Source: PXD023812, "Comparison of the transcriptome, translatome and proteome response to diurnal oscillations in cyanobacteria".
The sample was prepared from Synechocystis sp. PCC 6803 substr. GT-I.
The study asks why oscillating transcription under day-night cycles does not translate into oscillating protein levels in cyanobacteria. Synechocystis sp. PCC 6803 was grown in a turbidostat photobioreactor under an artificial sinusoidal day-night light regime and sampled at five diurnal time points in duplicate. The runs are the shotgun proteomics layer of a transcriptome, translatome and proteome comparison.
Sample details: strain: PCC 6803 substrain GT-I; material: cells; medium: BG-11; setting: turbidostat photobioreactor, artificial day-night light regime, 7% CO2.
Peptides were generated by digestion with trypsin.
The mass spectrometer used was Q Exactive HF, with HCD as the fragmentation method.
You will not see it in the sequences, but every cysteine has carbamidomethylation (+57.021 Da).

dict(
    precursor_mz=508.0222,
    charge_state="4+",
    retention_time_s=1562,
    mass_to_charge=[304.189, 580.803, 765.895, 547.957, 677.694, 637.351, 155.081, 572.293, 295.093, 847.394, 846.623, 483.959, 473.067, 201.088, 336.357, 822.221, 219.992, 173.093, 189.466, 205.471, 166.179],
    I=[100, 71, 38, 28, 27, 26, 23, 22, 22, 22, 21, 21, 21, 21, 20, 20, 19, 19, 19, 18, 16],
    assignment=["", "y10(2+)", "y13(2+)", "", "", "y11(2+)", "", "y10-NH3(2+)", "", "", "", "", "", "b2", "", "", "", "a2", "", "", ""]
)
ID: AEVAKQEIATQTEADLRR, 0.60; else none of these, 0.40